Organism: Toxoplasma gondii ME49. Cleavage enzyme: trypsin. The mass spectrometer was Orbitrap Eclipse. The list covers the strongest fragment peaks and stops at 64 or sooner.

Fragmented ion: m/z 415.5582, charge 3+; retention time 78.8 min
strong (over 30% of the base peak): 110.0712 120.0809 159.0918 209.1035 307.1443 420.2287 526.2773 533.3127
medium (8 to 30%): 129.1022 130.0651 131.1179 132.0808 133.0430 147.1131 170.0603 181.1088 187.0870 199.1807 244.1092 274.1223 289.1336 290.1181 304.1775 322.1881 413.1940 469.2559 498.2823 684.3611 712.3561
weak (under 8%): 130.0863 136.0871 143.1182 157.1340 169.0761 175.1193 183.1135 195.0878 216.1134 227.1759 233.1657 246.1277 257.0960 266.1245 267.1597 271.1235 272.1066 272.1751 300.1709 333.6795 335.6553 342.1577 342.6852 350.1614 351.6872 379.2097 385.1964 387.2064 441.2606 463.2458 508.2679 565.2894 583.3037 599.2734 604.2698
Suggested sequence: HALFGWIIC(+57.02)K
Match probability: 0.99
PTMs: carbamidomethylation on C9; Elemental formula: C60H89N15O12S; Calculated mass: 1243.6536 Da; Share of listed intensity explained: 81%; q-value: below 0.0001; Protein: Perforin-like protein PLP1 (PLP1, S8F8Y9); Protein positions: 1072-1081; Organism: Toxoplasma gondii; Neutral mass: 1243.653 Da; Order not shown by the fragments: H1-A2
Annotation: {"y1": 147.1131, "y2": 307.1443, "y3": 420.2287, "y4": 533.3127, "y4++": 267.1597, "b2": 209.1035, "b3": 322.1881, "b4": 469.2559, "b5": 526.2773, "b6": 712.3561, "y1-H2O": 129.1022, "y1-NH3": 130.0863, "y2-H2O": 289.1336, "y2-NH3": 290.1181, "y5-NH3++": 351.6872, "b3-H2O": 304.1775, "b5-H2O": 508.2679, "a2": 181.1088, "a4": 441.2606, "a5": 498.2823, "a6": 684.3611, "internal II-CO": 199.1807, "internal GW-CO": 216.1134, "internal II": 227.1759, "internal GW": 244.1092, "internal IC(+57.02)-CO": 246.1277, "internal WI-CO": 272.1751, "internal IC(+57.02)": 274.1223, "internal WI": 300.1709, "internal IIC(+57.02)": 387.2064, "H immonium": 110.0712, "F immonium": 120.0809, "C(cam) immonium": 133.0430, "W immonium": 159.0918}